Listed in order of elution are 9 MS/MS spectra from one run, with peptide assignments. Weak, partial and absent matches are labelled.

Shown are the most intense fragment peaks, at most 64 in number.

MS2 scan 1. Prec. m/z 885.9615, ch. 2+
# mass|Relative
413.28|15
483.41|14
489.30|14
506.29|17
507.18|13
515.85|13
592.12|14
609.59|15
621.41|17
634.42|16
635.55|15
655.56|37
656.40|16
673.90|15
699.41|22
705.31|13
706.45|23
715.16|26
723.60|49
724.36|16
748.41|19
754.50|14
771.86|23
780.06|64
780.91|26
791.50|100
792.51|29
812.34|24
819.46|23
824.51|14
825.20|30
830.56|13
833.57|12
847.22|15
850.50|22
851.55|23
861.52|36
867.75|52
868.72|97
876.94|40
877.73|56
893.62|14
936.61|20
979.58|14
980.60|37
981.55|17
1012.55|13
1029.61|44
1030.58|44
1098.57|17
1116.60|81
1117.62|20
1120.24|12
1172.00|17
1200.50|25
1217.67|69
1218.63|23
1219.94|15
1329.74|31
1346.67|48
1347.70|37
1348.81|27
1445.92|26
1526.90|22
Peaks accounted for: [(489.30, "y5"), (791.50, "y8"), (1029.61, "y10"), (1116.60, "y11"), (1217.67, "y12"), (609.59, "y12^2"), (1346.67, "y13"), (673.90, "y13^2"), (1445.92, "y14"), (723.60, "y14^2"), (780.06, "y15^2"), (655.56, "b6"), (980.60, "b9"), (1012.55, "y10-NH3"), (1098.57, "y11-H2O"), (851.55, "a8"), (876.94, "p-H2O^2"), (656.40, "b6 M+1"), (792.51, "y8 M+1"), (981.55, "b9 M+1"), (1117.62, "y11 M+1"), (1218.63, "y12 M+1"), (1347.70, "y13 M+1")]
Plausible peptides:
1. IVLVETSHTGNMGSVAR (high, 99%)
Modifications: none
Theoretical neutral mass: 1769.9094 Da
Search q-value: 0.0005
Observed mass: 1769.908 Da

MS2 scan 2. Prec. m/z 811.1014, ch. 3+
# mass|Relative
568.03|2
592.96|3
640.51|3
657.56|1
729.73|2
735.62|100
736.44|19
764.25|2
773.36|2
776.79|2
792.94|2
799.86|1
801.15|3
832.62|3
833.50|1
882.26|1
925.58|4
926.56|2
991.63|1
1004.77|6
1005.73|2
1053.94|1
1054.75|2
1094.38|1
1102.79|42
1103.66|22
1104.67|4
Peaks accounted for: [(925.58, "y9"), (592.96, "y11^2"), (832.62, "y15^2"), (1004.77, "y19^2"), (1102.79, "y21^2"), (735.62, "y21^3"), (926.56, "y9 M+1")]
Plausible peptides:
1. NIPVGSTVHNVEMKPGK(ac)GGQLAR (medium, 65%)
2. NIPVGSTVHNVEMK(ac)PGKGGQLAR (very low, 25%)
Observed mass: 2430.282 Da

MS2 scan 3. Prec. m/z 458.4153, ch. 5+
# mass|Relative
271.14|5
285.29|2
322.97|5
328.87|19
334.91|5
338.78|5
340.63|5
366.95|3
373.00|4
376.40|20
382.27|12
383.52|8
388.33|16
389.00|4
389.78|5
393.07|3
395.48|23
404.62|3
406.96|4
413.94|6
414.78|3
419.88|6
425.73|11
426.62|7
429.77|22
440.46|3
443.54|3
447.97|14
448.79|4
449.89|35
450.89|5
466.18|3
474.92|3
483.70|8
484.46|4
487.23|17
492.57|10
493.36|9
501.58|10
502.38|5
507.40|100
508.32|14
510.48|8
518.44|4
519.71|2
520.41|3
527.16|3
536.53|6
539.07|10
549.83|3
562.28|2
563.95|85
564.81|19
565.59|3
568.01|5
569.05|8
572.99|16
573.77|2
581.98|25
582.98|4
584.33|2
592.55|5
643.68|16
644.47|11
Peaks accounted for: [(376.40, "y6^2"), (449.89, "y7^2"), (507.40, "y8^2"), (563.95, "y9^2"), (429.77, "y10^3"), (487.23, "y12^3"), (539.07, "y14^3"), (581.98, "b11^2")]
Plausible peptides:
1. EGRPFSGVTAC(cam)LDFC(cam)AHAHR (high, 99%)
Modifications: carbamidomethylation on C11 and carbamidomethylation on C15
Theoretical neutral mass: 2287.0375 Da
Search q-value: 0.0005
From protein: Methylcytosine dioxygenase TET2 (TET2, Q6N021)
Organism: Homo sapiens
Observed mass: 2287.040 Da

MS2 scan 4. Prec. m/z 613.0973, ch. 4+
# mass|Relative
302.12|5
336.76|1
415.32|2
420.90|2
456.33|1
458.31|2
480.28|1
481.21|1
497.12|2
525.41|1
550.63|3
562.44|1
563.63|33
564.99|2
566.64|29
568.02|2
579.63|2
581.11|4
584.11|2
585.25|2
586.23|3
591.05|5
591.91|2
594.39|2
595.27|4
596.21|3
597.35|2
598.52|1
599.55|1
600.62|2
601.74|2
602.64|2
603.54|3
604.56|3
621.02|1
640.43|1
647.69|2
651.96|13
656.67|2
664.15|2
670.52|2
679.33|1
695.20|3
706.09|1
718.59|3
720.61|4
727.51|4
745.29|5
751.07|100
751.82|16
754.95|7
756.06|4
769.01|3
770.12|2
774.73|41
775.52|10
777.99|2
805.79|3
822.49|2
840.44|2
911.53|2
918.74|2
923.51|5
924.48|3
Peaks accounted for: [(727.51, "y7"), (911.53, "y9"), (647.69, "y13^2"), (651.96, "y18^3"), (751.07, "y21^3"), (774.73, "y22^3"), (594.39, "b6"), (720.61, "b13^2")]
Plausible peptides:
1. KAPAEPQRYDAVLVAIGRVPNGK (high, 99%)
Modifications: none
Theoretical neutral mass: 2448.3601 Da
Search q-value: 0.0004
Observed mass: 2448.360 Da

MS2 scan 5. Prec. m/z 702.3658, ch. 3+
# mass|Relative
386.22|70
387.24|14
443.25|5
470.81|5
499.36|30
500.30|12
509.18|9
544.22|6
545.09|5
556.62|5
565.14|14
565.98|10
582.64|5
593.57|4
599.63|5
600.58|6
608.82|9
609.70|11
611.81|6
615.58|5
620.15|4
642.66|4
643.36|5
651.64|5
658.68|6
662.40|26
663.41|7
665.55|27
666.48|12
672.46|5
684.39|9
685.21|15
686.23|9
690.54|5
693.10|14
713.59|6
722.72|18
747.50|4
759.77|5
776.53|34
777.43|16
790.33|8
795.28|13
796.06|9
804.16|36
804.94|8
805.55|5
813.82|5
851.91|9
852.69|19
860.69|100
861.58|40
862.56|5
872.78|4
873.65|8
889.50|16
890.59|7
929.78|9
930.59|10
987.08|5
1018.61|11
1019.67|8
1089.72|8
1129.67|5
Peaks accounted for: [(386.22, "y3"), (499.36, "y4"), (662.40, "y5"), (776.53, "y6"), (889.50, "y7"), (1018.61, "y8"), (1089.72, "y9"), (608.82, "b11^2"), (665.55, "b12^2"), (722.72, "b13^2"), (804.16, "b14^2"), (860.69, "b15^2"), (500.30, "y4 M+1"), (663.41, "y5 M+1"), (777.43, "y6 M+1"), (890.59, "y7 M+1"), (1019.67, "y8 M+1")]
Plausible peptides:
1. TREKVEAAMAELNYIPNR (high, 99%)
Modifications: none
Theoretical neutral mass: 2104.0735 Da
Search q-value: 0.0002
Observed mass: 2104.076 Da

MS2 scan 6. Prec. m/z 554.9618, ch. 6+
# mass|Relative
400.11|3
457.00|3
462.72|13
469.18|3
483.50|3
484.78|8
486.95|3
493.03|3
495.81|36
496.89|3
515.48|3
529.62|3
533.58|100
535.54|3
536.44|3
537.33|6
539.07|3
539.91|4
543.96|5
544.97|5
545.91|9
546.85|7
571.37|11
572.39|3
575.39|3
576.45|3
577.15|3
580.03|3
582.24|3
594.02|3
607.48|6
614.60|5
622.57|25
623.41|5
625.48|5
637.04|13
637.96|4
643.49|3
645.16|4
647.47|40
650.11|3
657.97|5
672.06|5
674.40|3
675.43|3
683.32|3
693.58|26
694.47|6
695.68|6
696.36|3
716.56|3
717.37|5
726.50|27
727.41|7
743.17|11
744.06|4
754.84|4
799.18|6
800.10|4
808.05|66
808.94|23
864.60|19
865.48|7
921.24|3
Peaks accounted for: [(575.39, "y5"), (674.40, "y6"), (637.04, "y12^2"), (693.58, "y13^2"), (743.17, "y14^2"), (533.58, "y15^3"), (726.50, "b13^2"), (808.05, "b14^2"), (864.60, "b15^2"), (647.47, "b17^3")]
Plausible peptides:
1. HKAEYTPHVDTGDYIIVLNADKVAVTGNKR (fairly high, 90%)
Modifications: none
Theoretical neutral mass: 3323.7262 Da
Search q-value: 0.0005
Observed mass: 3323.727 Da

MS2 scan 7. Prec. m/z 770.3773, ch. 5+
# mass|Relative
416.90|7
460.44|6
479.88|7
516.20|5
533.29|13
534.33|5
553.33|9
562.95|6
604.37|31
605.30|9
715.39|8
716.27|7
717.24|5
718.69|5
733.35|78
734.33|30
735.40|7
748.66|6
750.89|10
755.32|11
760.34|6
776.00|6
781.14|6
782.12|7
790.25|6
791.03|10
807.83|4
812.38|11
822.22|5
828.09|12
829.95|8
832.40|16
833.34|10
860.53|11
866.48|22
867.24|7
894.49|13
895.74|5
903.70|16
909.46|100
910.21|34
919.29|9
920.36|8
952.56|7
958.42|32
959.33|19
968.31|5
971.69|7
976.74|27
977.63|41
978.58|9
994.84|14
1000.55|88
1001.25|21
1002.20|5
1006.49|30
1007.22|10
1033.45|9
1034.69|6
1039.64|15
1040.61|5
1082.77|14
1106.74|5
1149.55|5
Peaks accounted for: [(533.29, "y4"), (604.37, "y5"), (733.35, "y6"), (832.40, "y7"), (416.90, "y7^2"), (460.44, "y8^2"), (866.48, "b23^3"), (909.46, "b24^3"), (958.42, "b25^3"), (1006.49, "b27^3"), (715.39, "y6-H2O"), (828.09, "y22^3 or b22^3"), (534.33, "y4 M+1"), (605.30, "y5 M+1"), (734.33, "y6 M+1"), (833.34, "y7 M+1")]
Plausible peptides:
1. EFGGKPEDEQLHVLPLYKVSDVDEFGSVEAQEEK (fairly high, 90%)
Modifications: none
Theoretical neutral mass: 3846.8476 Da
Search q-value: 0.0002
From protein: Methylcytosine dioxygenase TET2 (TET2, Q6N021)
Organism: Homo sapiens
Observed mass: 3846.850 Da

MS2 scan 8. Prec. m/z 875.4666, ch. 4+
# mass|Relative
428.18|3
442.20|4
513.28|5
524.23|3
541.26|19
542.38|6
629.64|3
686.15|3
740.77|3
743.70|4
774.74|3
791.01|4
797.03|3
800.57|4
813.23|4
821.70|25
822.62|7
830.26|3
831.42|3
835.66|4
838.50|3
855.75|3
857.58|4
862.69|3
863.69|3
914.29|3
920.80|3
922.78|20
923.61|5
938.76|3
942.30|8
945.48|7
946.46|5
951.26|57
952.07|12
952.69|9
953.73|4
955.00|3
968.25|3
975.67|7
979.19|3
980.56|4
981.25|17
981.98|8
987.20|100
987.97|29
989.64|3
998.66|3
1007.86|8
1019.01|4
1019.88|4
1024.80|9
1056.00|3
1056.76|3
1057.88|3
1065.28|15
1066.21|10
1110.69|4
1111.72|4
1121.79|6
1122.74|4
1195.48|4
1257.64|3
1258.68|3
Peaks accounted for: [(821.70, "y15^2"), (922.78, "y17^2"), (951.26, "y18^2"), (1007.86, "y19^2"), (1065.28, "y20^2"), (1121.79, "y21^2"), (987.20, "y28^3"), (1024.80, "y29^3"), (428.18, "b4"), (541.26, "b5"), (1110.69, "b11"), (1257.64, "b12"), (524.23, "b5-NH3"), (942.30, "y18-H2O^2 or y18-NH3^2"), (542.38, "b5 M+1"), (1258.68, "b12 M+1")]
Plausible peptides:
1. VAEQIPNGSTLFIDIGTTPEAVAHALLNHSNLR (fairly high, 90%)
Modifications: none
Theoretical neutral mass: 3497.8267 Da
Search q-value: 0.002
Observed mass: 3497.837 Da

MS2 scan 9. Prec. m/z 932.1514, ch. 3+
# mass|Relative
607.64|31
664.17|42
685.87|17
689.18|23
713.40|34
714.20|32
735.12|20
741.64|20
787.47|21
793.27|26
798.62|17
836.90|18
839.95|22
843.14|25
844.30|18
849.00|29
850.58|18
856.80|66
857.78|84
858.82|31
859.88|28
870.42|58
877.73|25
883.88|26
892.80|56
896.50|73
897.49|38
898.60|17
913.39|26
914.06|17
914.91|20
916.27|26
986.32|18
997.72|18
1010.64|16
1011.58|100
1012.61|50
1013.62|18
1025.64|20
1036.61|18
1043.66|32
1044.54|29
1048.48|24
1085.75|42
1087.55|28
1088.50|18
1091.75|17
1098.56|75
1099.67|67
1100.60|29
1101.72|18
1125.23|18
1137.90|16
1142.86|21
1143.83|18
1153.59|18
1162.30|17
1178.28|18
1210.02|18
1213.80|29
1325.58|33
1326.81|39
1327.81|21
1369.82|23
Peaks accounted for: [(896.50, "y8"), (1011.58, "y9"), (1098.56, "y10"), (1369.82, "y13"), (735.12, "y14^2"), (1091.75, "y21^2"), (1043.66, "b10"), (1213.80, "b12"), (1326.81, "b13"), (664.17, "b13^2"), (713.40, "b14^2"), (849.00, "b17^2"), (892.80, "b18^2"), (897.49, "y8 M+1"), (1012.61, "y9 M+1"), (1327.81, "b13 M+1")]
Plausible peptides:
1. ALAQQTTETVGLIVGDVSDPFFGAMVK (fairly high, 90%)
Modifications: none
Theoretical neutral mass: 2793.4259 Da
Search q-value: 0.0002
Observed mass: 2793.432 Da

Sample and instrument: Proteins were proteolysed with trypsin. Data were collected with CID fragmentation on LTQ Orbitrap Elite. The fragment scans are low resolution (about ±0.5 m/z).